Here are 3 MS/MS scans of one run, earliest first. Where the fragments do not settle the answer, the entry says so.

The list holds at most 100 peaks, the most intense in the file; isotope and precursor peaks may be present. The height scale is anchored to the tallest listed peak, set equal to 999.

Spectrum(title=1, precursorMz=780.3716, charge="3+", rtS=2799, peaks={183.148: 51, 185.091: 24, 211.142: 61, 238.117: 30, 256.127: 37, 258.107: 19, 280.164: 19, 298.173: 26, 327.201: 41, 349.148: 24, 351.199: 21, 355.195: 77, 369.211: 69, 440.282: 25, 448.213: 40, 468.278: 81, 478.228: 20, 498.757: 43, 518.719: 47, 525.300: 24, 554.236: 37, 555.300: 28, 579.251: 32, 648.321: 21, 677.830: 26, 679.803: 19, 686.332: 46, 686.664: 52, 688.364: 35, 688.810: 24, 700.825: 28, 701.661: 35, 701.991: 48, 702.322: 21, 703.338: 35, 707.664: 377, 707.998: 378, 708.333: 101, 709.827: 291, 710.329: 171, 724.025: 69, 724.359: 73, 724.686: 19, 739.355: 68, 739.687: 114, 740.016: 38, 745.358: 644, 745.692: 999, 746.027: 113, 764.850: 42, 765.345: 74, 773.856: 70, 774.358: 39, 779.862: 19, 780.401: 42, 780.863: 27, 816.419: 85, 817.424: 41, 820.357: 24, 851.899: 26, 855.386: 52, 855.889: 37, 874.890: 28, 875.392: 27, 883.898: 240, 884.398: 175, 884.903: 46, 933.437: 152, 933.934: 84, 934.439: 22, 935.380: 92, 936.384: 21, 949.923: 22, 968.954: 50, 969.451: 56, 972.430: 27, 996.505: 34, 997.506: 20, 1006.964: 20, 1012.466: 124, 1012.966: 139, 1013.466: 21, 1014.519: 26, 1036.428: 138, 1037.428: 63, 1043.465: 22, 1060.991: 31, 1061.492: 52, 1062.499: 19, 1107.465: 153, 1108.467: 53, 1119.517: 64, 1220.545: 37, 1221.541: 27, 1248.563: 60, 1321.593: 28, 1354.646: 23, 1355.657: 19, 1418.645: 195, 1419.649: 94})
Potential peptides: none found

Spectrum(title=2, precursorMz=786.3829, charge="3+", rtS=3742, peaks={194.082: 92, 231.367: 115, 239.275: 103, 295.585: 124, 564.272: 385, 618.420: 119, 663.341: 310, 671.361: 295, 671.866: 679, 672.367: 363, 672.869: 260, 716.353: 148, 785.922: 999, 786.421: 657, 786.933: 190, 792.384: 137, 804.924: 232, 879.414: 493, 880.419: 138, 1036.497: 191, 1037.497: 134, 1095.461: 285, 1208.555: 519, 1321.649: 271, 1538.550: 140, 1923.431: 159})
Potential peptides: {"YGYTHLSTGDLLRSEVSSGSAR selected as M+1": "probable, 90%"}
Share of listed intensity explained: 30%
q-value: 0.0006
Species: Homo sapiens
Identified fragments:
- y(6), 564.272
- y(7), 663.341
- y(8), 792.384
- y(9), 879.414
- y(9) 13C, 880.419
- b(11), 1208.555
- b(12), 1321.649

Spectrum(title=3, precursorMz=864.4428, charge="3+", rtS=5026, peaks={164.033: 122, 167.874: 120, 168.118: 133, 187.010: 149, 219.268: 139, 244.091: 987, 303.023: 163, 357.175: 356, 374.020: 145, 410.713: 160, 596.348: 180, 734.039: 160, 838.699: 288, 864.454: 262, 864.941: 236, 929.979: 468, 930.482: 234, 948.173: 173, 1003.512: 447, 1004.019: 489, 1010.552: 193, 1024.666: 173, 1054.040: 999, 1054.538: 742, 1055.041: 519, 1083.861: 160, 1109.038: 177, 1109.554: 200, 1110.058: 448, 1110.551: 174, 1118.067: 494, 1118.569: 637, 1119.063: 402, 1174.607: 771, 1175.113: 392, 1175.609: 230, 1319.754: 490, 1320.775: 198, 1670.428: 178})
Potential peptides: {"DQLQTFSEEH(+57.02)PVLLTEAPLNPR": "outside chance, 25%", "DQLQTFSE(+57.02)EHPVLLTEAPLNPR": "outside chance, 5%", "DQLQTFSEE(+57.02)HPVLLTEAPLNPR": "outside chance, 5%"}
Identified fragments for the leading candidate:
- b(2), 244.091
- b(3), 357.175
- y(5), 596.348
- y(16)^2, 929.979
- y(16)^2 13C, 930.482
- y(17)^2, 1003.512
- y(17)^2 13C, 1004.019
- y(9), 1010.552
- y(18)^2, 1054.040
- y(18)^2 13C, 1054.538
- y(18)^2 13C2, 1055.041
- y(19)-NH3^2, 1109.554
- y(19)-NH3^2 13C, 1110.058
- y(19)-NH3^2 13C2, 1110.551
- y(19)^2, 1118.067
- y(19)^2 13C, 1118.569
- y(19)^2 13C2, 1119.063
- y(20)^2, 1174.607
- y(20)^2 13C, 1175.113
- y(20)^2 13C2, 1175.609
- y(12), 1319.754

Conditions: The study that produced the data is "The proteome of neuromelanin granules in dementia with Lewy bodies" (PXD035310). Material from Homo sapiens was analysed. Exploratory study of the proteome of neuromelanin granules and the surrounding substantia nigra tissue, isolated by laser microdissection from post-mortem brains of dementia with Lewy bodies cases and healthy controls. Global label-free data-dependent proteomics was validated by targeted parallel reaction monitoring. The protease used was trypsin. Fragmentation by HCD; spectra measured on Orbitrap Fusion Lumos.